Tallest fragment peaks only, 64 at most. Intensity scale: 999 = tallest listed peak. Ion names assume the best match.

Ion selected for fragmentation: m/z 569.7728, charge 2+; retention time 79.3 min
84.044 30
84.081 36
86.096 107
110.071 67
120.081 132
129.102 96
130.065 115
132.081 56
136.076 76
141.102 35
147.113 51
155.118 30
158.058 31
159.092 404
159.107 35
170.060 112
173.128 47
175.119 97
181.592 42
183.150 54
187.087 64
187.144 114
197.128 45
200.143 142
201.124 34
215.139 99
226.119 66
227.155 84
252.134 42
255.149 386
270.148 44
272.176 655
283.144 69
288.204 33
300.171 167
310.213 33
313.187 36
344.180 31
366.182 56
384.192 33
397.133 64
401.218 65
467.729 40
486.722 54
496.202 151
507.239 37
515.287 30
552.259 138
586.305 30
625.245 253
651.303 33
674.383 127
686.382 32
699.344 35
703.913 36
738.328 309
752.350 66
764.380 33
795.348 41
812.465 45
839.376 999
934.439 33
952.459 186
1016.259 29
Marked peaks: {"175.119": "y1", "397.133": "y2", "496.202": "y3", "625.245": "y4", "738.328": "y5", "839.376": "y6", "952.459": "y7", "300.171": "b2", "401.218": "b3", "467.729": "y7-H2O²⁺", "272.176": "a2", "187.144": "int. LT-CO", "197.128": "int. LT-H2O", "215.139": "int. LT", "344.180": "int. TLE", "84.044": "E-H2O immonium", "86.096": "L/I immonium", "159.092": "W immonium"}
Best candidate: WLTLEVC[+119.0041]R
Match probability: 0.90
Modifications: cysteinylation on C7; Chemical formula: C49H79N13O14S2; Error: -0.0 ppm; Explained intensity: 56%; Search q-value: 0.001; Measured neutral mass: 1137.531 Da; Order not shown by the fragments: none

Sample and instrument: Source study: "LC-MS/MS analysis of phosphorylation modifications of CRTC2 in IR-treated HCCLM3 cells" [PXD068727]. This one is from Homo sapiens. Proteolytic enzyme: trypsin. How were the spectra acquired? On Orbitrap Eclipse, using HCD.